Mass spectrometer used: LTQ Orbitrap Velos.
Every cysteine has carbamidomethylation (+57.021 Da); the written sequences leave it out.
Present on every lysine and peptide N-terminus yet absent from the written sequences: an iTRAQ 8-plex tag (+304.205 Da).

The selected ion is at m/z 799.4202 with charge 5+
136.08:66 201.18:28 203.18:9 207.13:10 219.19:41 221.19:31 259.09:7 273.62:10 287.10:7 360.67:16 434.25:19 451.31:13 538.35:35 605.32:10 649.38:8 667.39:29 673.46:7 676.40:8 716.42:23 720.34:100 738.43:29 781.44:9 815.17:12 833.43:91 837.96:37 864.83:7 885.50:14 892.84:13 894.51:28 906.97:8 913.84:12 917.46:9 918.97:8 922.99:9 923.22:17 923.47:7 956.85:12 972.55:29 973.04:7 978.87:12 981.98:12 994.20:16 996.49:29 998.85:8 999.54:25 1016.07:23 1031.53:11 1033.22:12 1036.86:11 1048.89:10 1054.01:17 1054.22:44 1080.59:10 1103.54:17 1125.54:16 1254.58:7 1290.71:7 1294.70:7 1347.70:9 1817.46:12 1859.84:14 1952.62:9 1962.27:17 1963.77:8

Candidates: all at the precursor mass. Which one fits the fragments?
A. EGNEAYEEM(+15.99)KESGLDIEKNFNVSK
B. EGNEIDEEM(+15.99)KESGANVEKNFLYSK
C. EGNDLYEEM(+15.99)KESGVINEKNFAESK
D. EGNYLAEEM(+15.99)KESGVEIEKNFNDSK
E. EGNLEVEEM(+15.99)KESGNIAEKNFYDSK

Choice C (EGNDLYEEM(+15.99)KESGVINEKNFAESK).

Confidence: 99%
Peaks accounted for: 720.34 = b4 | 833.43 = b5 | 136.08 = immonium Y | 1054.22 = y19 3+ | 837.96 = y9 2+ | 538.35 = y2 | 667.39 = y3 | 738.43 = y4 | 972.55 = y12 2+ | 996.49 = b6 | 894.51 = y10 2+ | 999.54 = y6 | 1016.07 = y13 2+ | 716.42 = y7 2+ | 434.25 = b1 | 1054.01 = b13 2+ | 1103.54 = b14 2+ | 1125.54 = b7 | 885.50 = y5 | 451.31 = y1 | 981.98 = b11 2+ | 956.85 = y17 3+ | 913.84 = y16 3+ | 1036.86 = b19 3+ | 1080.59 = y14 2+ | 605.32 = b3 | 917.46 = b10 2+ | 649.38 = y3-H2O | 676.40 = internal-NEK | 998.85 = b18 3+ | 864.83 = y15 3+ | 973.04 = y12 2+ isotope | 1254.58 = b8 | 287.10 = internal-GND | 259.09 = internal-EE